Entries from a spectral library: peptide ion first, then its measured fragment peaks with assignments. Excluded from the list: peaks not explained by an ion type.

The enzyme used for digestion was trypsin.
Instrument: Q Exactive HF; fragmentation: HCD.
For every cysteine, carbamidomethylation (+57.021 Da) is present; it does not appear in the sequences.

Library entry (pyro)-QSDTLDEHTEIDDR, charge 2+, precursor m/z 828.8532
BEGIN PEAKS
(175.119,456) <y1+>;
(290.146,1000) <y2+>;
(397.137,111) <b4-H2O+>;
(405.174,209) <y3+>;
(415.145,404) <b4+>;
(518.262,98) <y4+>;
(621.787,77) <y10++>;
(647.304,198) <y5+>;
(672.314,119) <y11++>;
(748.353,413) <y6+>;
(819.852,365) <precursor-H2O++>;
(885.410,431) <y7+>;
(909.365,102) <b8+>;
(1129.484,182) <y9+>;
(1367.558,264) <b12+>
END PEAKS
Probability: 0.99

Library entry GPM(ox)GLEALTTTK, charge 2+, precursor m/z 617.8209
BEGIN PEAKS
(127.087,513) <a2+>;
(129.102,238) <y1-H2O+>;
(130.087,80) <y1-NH3+>;
(147.113,210) <y1+>;
(155.081,261) <b2+>;
(238.118,80) <b3-CH4SO+>;
(245.096,52) <int(PM(ox))>;
(248.160,167) <y2+>;
(302.117,181) <b3+>;
(349.207,190) <y3+>;
(359.137,142) <b4+>;
(408.224,254) <b5-CH4SO+>;
(444.229,282) <a5+>;
(450.254,392) <y4+>;
(472.221,232) <b5+>;
(508.781,50) <y10-CH4SO++>;
(540.787,52) <y10++>;
(563.339,173) <y5+>;
(585.821,338) <precursor-CH4SO++>;
(589.307,467) <y11++>;
(601.258,50) <b6+>;
(608.816,53) <precursor-H2O++>;
(634.377,394) <y6+>;
(763.421,753) <y7+>;
(876.500,203) <y8+>;
(933.527,1000) <y9+>;
(1080.559,315) <y10+>
END PEAKS
Probability: 0.99

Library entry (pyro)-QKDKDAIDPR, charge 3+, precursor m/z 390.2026
BEGIN PEAKS
(175.119,104) <y1+>;
(240.133,23) <b2+>;
(255.147,24) <y2-NH3+>;
(272.171,1000) <y2+>;
(299.644,37) <b5++>;
(335.160,18) <b6++>;
(449.221,27) <b8++>;
(669.321,87) <b6+>
END PEAKS
Probability: 0.99

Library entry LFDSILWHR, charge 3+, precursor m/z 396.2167
BEGIN PEAKS
(110.071,56) <imm H>;
(120.081,1000) <imm F>;
(175.119,254) <y1+>;
(233.165,435) <a2+>;
(235.108,77) <int(FD-CO)>;
(263.102,106) <int(FD)>;
(312.177,282) <y2+>;
(350.134,140) <int(FDS)>;
(498.256,730) <y3+>;
(611.342,909) <y4+>;
(724.426,69) <y5+>;
(811.456,127) <y6+>;
(926.486,73) <y7+>
END PEAKS
Probability: 0.99

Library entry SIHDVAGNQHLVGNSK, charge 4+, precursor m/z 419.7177
BEGIN PEAKS
(110.072,920) <imm H>;
(129.103,630) <y1-H2O+>;
(147.113,247) <y1+>;
(173.129,194) <a2+>;
(234.145,141) <y2+>;
(405.209,463) <y4+>;
(453.208,1000) <b4+>;
(504.278,139) <y5+>;
(524.284,457) <a5+>;
(527.277,545) <y10++>;
(552.276,456) <b5+>;
(562.797,149) <y11++>;
(617.365,154) <y6+>;
(738.379,847) <y14++>;
(754.424,126) <y7+>
END PEAKS
Probability: 0.99

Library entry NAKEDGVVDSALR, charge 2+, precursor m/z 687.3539
BEGIN PEAKS
(158.092,198) <a2+>;
(175.119,404) <y1+>;
(186.087,175) <b2+>;
(200.139,125) <int(AK)>;
(297.156,166) <b3-NH3+>;
(314.178,109) <b3+>;
(443.224,217) <b4+>;
(446.270,423) <y4+>;
(558.246,132) <b5+>;
(594.821,482) <y11++>;
(660.369,441) <y6+>;
(678.359,211) <precursor-H2O++>;
(678.847,506) <precursor-NH3++>;
(714.329,105) <b7+>;
(816.458,651) <y8+>;
(931.485,800) <y9+>;
(1060.535,1000) <y10+>;
(1188.627,111) <y11+>
END PEAKS
Probability: 0.99